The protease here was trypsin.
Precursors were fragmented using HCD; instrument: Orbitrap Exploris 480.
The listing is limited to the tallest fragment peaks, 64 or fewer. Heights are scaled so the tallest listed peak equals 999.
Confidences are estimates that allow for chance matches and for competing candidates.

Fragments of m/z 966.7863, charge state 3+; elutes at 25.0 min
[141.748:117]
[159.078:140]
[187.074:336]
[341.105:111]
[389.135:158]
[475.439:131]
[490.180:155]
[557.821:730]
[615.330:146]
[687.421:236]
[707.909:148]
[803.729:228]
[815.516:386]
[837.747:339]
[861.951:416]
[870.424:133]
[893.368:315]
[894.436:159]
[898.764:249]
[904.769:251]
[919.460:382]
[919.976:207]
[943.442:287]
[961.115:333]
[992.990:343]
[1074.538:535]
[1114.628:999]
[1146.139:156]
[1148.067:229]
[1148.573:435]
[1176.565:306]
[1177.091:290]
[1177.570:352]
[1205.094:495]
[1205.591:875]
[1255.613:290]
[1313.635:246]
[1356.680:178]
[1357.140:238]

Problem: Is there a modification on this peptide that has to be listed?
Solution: No, none.

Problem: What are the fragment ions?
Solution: {"159.078": "a2", "187.074": "b2", "389.135": "b4", "490.180": "b5", "557.821": "y10(2+)", "615.330": "y11(2+)", "687.421": "y6", "815.516": "y7", "861.951": "y15(2+)", "904.769": "y24(3+)", "919.460": "y16(2+)", "961.115": "precursor-17(3+)", "992.990": "y17(2+)", "1074.538": "y18(2+)", "1114.628": "y10", "1148.067": "y19(2+)", "1148.573": "y19(2+)+i", "1176.565": "y20(2+)", "1205.094": "y21(2+)", "1205.591": "y21(2+)+i", "1255.613": "y22(2+)"}

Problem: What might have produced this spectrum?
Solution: ADSDTGGFYFDAERHDPSDKTLLGQR
How sure: 0.99